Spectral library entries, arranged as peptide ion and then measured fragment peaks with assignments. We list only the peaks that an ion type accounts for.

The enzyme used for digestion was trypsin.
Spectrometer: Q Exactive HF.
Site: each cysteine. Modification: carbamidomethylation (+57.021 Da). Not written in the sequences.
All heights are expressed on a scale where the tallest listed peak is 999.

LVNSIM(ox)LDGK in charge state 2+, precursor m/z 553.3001
84.081 40 imm(K-NH3)
86.097 999 imm(L/I)
87.056 31 imm(N)
88.040 32 imm(D)
129.102 116 y1-H2O
130.086 26 y1-NH3
147.113 78 y1
185.165 829 a2
186.122 21 y2-H2O
202.082 35 internal NS
204.134 151 y2
213.160 220 b2
261.124 42 internal IM(ox)
315.163 77 internal NSI
319.160 80 y3
376.156 29 internal M(ox)LD
414.233 28 b4
432.243 75 y4
462.200 34 internal NSIM(ox)
515.281 124 y5-CH4SO
579.278 133 y5
628.362 27 y6-CH4SO
692.359 25 y6
715.392 33 y7-CH4SO
779.393 40 y7
829.447 128 y8-CH4SO
893.426 121 y8
Match probability: 99%

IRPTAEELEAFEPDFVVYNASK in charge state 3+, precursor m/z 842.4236
175.120 62 b3-H2O²⁺
185.092 71 internal PD-CO
191.118 232 internal AF-CO
213.087 372 internal PD
219.112 78 internal AF
234.144 109 y2
243.133 188 internal EL
253.166 84 b2-NH3
263.136 64 internal VY
270.193 90 b2
277.118 237 internal FE
305.181 187 y3
314.170 69 internal LEA
360.153 318 internal PDF
399.212 297 b7²⁺
419.224 311 y4
455.755 245 b8²⁺
459.221 257 internal PDFV
511.259 81 b9-H2O²⁺
520.274 296 b9²⁺
555.794 229 b10²⁺
558.291 81 internal PDFVV
570.277 280 y10²⁺
582.286 695 y5
668.371 96 b6
681.353 590 y6
780.414 227 y7
797.415 999 b7
910.493 405 b8
927.485 252 y8
928.487 256 y8 isotope
1011.548 98 a9
1039.539 814 b9
1042.505 185 y9
1043.522 71 y9 isotope
1082.570 208 a10
1110.575 872 b10
1122.558 60 y10-NH3
1139.566 875 y10
1229.638 174 a11
1257.637 108 b11
1268.600 72 y11
1358.699 299 a12
1386.671 452 b12
Match probability: 99%

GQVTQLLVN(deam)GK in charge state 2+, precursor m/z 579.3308
84.045 151 imm(Q-NH3)
84.081 165 imm(K-NH3)
86.097 508 imm(L/I)
101.071 169 imm(Q)
129.102 236 y1-H2O
130.086 124 y1-NH3
147.113 247 y1
158.093 64 a2
169.061 430 b2-NH3
173.128 85 internal VT-CO
183.113 94 internal VT-H2O
186.087 999 b2
187.107 37 y2-NH3
201.123 143 internal VT
204.134 262 y2
212.103 49 internal TQ-H2O
227.175 49 internal LL
230.114 180 internal TQ
242.148 48 internal QL
285.155 117 b3
301.150 64 y3-H2O
311.171 87 internal QVT-H2O
319.161 512 y3
329.181 52 internal QVT
343.197 167 internal TQL
400.218 50 y4-H2O
418.230 235 y4
442.264 59 internal VTQL
456.286 75 internal TQLL
531.311 128 y5
644.397 114 y6
755.426 49 y7-NH3
772.449 47 y7
873.509 106 y8
Match probability: 99%